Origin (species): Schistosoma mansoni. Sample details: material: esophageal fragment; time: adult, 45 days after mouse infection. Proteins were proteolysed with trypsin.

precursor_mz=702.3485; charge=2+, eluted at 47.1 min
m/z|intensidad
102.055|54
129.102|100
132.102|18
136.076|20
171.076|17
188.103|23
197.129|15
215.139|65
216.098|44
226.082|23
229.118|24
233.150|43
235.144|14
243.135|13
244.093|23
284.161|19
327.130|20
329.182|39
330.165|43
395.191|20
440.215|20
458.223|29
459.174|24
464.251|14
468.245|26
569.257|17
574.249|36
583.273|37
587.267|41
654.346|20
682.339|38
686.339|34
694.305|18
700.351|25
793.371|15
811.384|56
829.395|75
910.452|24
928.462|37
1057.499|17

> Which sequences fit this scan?
1. ELKDDVEVENTL 99%

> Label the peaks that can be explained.
132.102 [y1]; 233.150 [y2]; 243.135 [b2]; 700.351 [b6]; 829.395 [b7]; 928.462 [b8]; 1057.499 [b9]; 329.182 [y3-H2O]; 330.165 [y3-NH3]; 458.223 [y4-H2O]; 686.339 [y6-H2O]; 468.245 [b4-H2O]; 583.273 [b5-H2O]; 682.339 [b6-H2O]; 811.384 [b7-H2O]; 910.452 [b8-H2O]; 102.055 [a1]; 215.139 [a2]; 188.103 [NT-CO internal]; 216.098 [NT internal]; 226.082 [EN-H2O internal]; 229.118 [VE internal]; 244.093 [EN internal]; 459.174 [DDVE internal]

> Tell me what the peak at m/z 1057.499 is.
m/z 1057.499 is b9: the first 9 residues (ELKDDVEVE), charge 1+.

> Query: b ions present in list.
b2, b6, b7, b8 and b9.

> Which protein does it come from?
ATP synthase-coupling factor 6, mitochondrial (A0A3Q0KUT8), residues 115 to 126.